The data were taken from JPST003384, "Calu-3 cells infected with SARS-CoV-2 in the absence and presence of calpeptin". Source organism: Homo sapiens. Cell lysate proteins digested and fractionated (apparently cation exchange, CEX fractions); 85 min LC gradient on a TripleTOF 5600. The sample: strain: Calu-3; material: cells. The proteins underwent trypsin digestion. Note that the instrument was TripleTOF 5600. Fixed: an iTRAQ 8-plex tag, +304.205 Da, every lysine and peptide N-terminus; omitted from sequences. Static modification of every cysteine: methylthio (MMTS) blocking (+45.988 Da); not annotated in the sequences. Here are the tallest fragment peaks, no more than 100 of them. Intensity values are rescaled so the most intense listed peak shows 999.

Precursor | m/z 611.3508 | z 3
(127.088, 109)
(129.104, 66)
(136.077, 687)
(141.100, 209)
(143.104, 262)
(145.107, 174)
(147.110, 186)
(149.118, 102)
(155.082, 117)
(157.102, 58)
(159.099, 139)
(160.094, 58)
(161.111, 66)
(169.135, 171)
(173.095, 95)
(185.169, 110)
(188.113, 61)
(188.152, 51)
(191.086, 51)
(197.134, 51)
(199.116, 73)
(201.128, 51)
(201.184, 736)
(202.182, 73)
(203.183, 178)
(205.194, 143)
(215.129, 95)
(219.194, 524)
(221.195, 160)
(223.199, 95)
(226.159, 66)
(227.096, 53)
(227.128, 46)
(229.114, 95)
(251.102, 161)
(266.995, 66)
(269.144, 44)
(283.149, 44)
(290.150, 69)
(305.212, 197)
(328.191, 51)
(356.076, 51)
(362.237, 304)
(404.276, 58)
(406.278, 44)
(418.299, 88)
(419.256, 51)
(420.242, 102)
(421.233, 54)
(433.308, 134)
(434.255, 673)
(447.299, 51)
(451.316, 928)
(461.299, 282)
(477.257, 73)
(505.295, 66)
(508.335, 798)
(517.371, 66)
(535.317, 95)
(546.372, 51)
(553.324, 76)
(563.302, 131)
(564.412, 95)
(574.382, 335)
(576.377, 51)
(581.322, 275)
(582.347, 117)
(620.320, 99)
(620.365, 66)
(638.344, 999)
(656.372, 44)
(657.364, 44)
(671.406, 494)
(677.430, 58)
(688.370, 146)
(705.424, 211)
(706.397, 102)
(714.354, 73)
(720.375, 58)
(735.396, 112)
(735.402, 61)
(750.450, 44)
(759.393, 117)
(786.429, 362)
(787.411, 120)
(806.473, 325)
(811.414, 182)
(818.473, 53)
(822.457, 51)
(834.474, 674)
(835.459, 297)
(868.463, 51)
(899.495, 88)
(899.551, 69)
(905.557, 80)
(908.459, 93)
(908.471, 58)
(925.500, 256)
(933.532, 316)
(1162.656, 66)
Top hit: EFGPVVIDYGK
P(correct): 99%
Mods: only the fixed ones | Chemical formula: C72[13C]14H134N18[15N]2O23 | Intensity explained: 42% | Bonds covered: 10 of 10 | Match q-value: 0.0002 | Protein match: Cytoplasmic dynein 1 heavy chain 1 (DYNC1H1, Q14204) | Organism: Homo sapiens
Marked peaks:
mz,ion
451.316,y1
226.159,y1^2
508.335,y2
671.406,y3
786.429,y4
434.255,b1
581.322,b2
638.344,b3
735.396,b4
834.474,b5
933.532,b6
433.308,y1-H2O
553.324,a2
806.473,a5
136.077,Imm-Y
305.212,cleaved tag